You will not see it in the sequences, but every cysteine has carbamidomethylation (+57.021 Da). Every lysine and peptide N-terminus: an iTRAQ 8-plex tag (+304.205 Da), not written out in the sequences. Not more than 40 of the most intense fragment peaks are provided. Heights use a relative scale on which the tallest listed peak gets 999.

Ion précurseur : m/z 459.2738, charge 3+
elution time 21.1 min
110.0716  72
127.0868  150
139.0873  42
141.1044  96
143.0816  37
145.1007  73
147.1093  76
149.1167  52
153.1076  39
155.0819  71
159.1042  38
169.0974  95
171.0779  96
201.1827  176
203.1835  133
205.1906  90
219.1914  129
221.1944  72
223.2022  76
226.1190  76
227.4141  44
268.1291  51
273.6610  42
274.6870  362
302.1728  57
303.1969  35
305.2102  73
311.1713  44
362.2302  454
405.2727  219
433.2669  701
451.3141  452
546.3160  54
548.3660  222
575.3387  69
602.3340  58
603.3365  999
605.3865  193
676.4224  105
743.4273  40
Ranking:
#1 GAP[Oxidation]GPAGPK	very likely, 90%
Mods: oxidation on P3
Monoisotopic mass: 1374.8081 Da
Precursor neutral mass: 1374.800 Da
Order not shown by the fragments: none
Marked peaks: {"b4": 603.34, "b2": 433.27, "b1": 362.23, "y1": 451.31, "y2++": 274.69, "y2": 548.37, "a2": 405.27, "y3": 605.39, "int(GP-CO)": 127.09, "y4": 676.42, "int(PA)": 169.10, "cleaved tag": 305.21, "int(GP)": 155.08, "a4": 575.34, "b3": 546.32, "int(P[Oxidation]GP)": 268.13, "y3++": 303.20}

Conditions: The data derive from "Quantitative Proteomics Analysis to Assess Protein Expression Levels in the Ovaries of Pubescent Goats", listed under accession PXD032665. Species sampled: Capra hircus. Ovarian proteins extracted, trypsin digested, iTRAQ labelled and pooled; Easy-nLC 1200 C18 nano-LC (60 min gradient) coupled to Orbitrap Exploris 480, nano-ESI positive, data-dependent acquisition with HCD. The sample: strain: Anhui white goat; material: ovary; itraq mix: prepubertal and pubertal ovaries. The protease used was trypsin.